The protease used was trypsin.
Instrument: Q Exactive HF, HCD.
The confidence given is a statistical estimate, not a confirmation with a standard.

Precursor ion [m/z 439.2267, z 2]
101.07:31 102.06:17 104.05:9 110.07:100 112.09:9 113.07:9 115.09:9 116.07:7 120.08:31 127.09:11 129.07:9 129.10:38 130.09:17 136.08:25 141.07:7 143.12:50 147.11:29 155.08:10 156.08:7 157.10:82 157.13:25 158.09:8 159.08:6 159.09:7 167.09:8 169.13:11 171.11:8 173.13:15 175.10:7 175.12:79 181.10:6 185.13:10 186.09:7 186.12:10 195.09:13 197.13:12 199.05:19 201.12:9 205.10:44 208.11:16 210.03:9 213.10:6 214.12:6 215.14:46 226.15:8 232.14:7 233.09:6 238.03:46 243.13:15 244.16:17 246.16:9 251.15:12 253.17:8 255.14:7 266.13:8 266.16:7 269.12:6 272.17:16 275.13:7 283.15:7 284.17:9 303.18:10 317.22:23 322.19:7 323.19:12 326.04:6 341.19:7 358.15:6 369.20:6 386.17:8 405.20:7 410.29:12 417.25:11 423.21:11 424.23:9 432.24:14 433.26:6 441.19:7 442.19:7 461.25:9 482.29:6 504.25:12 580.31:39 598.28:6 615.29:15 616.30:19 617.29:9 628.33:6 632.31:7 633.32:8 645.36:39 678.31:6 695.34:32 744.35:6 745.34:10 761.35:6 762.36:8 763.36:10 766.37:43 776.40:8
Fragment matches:
147.11 → y1
317.22 → y3
432.24 → y4
266.16 → y5^2
645.36 → y6
776.40 → y7
233.09 → b2
129.10 → y1-H2O
130.09 → y1-NH3
628.33 → y6-NH3
205.10 → a2
104.05 → immonium M
Best candidate: TMNVDGLK (90%)
Modifications: none | Precursor mass error: +1.5 ppm | Backbone bonds with an ion: 6 of 7 | Neutral mass: 876.439 Da | Residues whose order the peaks leave open: G6-L7